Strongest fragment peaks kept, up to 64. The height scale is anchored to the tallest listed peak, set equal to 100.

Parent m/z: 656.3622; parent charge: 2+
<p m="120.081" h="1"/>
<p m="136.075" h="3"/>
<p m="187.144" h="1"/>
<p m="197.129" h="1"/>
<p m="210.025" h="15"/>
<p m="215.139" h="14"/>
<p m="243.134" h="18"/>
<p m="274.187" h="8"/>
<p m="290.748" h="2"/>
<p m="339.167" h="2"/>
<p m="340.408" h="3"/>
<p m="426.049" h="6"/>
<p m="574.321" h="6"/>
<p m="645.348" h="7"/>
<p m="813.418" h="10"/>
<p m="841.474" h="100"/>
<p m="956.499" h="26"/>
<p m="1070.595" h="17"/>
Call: IEIDPVAGIDAAK - fairly confident
Molecular formula: C58H98N14O20
Precursor mass error: +1.3 ppm
Source protein: Succinate--CoA ligase [ADP-forming] subunit beta (sucC, A0AAI8ZK63)
Position in protein: 139-151
Protein's organism: Clavibacter nebraskensis
Stretches of unproven order: I1-E2, P5-V6, G8-K13
Explained peaks:
841.474  y9
956.499  y10
243.134  b2
215.139  a2
645.348  y7
574.321  y6
197.129  int PV

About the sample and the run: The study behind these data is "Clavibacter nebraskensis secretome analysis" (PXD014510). The biological source of the sample is Clavibacter nebraskensis NCPPB 2581. Sample conditions: material: bacterial secretome; strain: DOAB232 (weakly aggressive); medium: tomato xylem sap (non-host). Protease used: trypsin. Data acquired on Q Exactive.